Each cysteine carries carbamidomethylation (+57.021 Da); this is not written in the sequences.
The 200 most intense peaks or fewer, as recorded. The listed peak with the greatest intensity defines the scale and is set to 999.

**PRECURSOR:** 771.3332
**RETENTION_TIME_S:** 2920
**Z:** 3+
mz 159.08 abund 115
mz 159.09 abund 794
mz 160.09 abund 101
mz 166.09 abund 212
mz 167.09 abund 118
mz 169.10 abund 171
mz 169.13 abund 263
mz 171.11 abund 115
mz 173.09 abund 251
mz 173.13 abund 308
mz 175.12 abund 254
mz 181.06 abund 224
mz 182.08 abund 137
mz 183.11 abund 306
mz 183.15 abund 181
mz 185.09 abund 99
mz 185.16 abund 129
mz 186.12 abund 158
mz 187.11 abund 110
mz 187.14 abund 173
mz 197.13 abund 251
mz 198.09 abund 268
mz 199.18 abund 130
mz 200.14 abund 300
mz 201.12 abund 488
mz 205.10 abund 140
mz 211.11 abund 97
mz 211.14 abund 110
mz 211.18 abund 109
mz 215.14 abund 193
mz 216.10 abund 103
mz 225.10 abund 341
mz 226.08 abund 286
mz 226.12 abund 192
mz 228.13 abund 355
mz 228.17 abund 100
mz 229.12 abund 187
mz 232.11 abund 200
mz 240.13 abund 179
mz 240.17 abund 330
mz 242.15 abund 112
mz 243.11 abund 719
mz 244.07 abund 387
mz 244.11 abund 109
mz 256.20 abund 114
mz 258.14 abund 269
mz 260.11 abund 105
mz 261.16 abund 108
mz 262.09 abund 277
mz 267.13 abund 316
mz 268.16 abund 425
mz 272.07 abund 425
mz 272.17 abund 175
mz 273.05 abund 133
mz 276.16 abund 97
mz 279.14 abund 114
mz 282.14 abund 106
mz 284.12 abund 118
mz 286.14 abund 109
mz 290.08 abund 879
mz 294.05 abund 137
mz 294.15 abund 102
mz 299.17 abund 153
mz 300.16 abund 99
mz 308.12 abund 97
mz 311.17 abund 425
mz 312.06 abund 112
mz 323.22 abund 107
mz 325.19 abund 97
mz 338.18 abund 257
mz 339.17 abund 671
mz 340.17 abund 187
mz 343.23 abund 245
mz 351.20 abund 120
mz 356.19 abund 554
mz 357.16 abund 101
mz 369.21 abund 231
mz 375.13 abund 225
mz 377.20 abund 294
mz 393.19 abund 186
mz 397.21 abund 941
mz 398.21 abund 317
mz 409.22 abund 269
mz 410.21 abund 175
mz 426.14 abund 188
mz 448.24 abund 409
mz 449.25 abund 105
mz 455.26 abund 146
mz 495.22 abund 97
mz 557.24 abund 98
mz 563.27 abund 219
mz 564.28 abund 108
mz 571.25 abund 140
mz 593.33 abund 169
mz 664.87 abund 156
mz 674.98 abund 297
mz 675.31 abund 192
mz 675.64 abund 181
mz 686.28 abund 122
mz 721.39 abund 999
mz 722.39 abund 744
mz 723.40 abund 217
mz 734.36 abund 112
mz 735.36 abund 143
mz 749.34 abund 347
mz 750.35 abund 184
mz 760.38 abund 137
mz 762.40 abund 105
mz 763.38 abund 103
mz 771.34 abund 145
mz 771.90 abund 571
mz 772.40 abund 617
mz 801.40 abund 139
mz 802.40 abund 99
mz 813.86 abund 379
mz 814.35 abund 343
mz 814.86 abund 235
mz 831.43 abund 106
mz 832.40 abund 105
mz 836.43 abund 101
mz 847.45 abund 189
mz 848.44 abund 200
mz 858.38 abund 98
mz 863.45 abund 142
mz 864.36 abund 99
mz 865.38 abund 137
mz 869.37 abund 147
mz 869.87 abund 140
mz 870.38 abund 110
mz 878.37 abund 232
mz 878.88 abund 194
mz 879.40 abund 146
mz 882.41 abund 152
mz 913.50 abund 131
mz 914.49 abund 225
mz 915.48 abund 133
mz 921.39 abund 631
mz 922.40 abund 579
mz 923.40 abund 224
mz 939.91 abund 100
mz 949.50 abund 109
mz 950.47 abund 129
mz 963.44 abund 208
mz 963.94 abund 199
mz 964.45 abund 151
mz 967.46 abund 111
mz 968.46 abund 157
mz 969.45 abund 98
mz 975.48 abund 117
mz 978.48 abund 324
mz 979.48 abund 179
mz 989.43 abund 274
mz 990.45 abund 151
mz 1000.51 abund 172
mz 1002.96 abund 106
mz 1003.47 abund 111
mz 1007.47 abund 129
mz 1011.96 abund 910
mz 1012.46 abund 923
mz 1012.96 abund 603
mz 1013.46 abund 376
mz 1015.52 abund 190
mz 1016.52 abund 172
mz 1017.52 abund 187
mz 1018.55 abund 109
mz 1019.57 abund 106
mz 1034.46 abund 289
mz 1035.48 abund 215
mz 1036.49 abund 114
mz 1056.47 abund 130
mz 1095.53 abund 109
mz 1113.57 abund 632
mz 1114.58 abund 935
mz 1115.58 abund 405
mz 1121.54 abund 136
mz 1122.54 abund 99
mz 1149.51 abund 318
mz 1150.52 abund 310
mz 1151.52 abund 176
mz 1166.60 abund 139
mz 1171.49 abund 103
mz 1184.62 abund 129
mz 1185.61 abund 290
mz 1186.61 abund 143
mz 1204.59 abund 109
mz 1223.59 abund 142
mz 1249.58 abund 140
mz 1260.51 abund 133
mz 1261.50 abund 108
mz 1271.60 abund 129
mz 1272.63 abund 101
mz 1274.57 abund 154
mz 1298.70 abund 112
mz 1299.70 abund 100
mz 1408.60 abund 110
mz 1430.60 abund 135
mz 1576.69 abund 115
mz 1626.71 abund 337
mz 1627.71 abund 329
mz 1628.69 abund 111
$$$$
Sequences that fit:
  ECPGIEPVCVDLGDWDATEK + a sodium ion in place of a proton (+21.982 Da) (site open) (confidence 90%)
Measured neutral mass: 2310.978 Da
What each peak is:
| m/z | ion |
|---|---|
| 159.09 | imm. W |
| 160.09 | imm. W 13C |
| 258.14 | y2-H2O+ |
| 262.09 | a2+ |
| 268.16 | int PGI |
| 272.07 | b2-H2O+ |
| 276.16 | y2+ |
| 286.14 | int LGD |
| 290.08 | b2+ |
| 357.16 | int PVC |
| 377.20 | y3+ |
| 397.21 | int PGIE |
| 398.21 | int PGIE 13C |
| 426.14 | b4-H2O+ |
| 448.24 | y4+ |
| 449.25 | y4+ 13C |
| 557.24 | b5+ |
| 563.27 | y5+ |
| 564.28 | y5+ 13C |
| 593.33 | int PGIEPV |
| 674.98 | y18+++ |
| 675.31 | y18+++ 13C |
| 675.64 | y18+++ 13C2 |
| 686.28 | b6+ |
| 749.34 | y6+ |
| 813.86 | y14++ |
| 814.35 | y14++ 13C |
| 814.86 | y14++ 13C2 |
| 864.36 | y7+ |
| 869.37 | y15-H2O++ |
| 869.87 | y15-H2O++ 13C |
| 870.38 | y15-H2O++ 13C2 |
| 878.37 | y15++ |
| 882.41 | b8+ |
| 921.39 | y8+ |
| 922.40 | y8+ 13C |
| 923.40 | y8+ 13C2 |
| 963.44 | y17++ |
| 963.94 | y17++ 13C |
| 1002.96 | y18-H2O++ |
| 1003.47 | y18-H2O++ 13C |
| 1011.96 | y18++ |
| 1012.46 | y18++ 13C |
| 1012.96 | y18++ 13C2 |
| 1013.46 | y18++ 13C3 |
| 1034.46 | y9+ |
| 1171.49 | y10+ |
| 1260.51 | b11-H2O+ |
| 1430.60 | y12+ |
| 1626.71 | y14+ |
| 1627.71 | y14+ 13C |

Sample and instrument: Conditions of this sample: material: lung. Proteolysis was carried out with trypsin. Fragmented using HCD.